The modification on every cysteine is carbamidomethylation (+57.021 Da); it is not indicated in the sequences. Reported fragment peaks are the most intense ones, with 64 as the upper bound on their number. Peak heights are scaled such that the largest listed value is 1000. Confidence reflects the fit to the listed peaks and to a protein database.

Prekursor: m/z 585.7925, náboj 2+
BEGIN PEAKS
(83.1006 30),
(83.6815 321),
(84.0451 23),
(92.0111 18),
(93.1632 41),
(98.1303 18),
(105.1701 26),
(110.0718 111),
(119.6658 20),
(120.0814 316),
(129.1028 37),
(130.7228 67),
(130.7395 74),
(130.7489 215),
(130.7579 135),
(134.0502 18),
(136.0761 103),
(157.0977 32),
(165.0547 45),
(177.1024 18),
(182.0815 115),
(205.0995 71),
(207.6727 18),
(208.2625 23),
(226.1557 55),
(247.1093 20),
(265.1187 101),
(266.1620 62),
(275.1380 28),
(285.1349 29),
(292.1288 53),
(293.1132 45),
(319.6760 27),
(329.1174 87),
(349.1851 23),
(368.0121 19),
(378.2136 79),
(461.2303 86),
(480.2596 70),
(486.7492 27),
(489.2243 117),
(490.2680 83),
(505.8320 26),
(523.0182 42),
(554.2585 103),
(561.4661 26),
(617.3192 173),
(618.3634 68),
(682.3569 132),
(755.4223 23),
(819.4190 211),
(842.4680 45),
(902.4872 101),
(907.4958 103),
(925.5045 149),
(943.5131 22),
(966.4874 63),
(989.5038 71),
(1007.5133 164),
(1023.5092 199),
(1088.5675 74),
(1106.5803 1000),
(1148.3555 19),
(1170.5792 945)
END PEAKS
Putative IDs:
1. FGFHKPKM(+15.99)Y 99%
Modifications: oxidation on M8
Calculated mass: 1169.5692 Da
Intensity explained: 51%
Backbone bonds with an ion: 7 of 8
Protein: SIN3-HDAC complex-associated factor (SINHCAF, Q9NP50)
Measured neutral mass: 1169.570 Da
Order not shown by the fragments: P6-K7
Peak annotations:
1170.5792  precursor
120.0814  immonium F
819.4190  y6
1023.5092  y8
617.3192  b5
925.5045  b8-CH4SO
682.3569  y5
489.2243  b4
182.0815  y1
110.0718  immonium H
136.0761  immonium Y
265.1187  y2-CH4SO
902.4872  y7-CH4SO
329.1174  y2
461.2303  a4
490.2680  y4-CH4SO
205.0995  b2
989.5038  b8
618.3634  y5-CH4SO
966.4874  y7
842.4680  b7
755.4223  y6-CH4SO
177.1024  a2

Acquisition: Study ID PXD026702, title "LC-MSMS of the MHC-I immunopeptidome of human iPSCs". The sample was obtained from Homo sapiens. Measurement was carried out with no protease digestion. The instrument used was Q Exactive HF.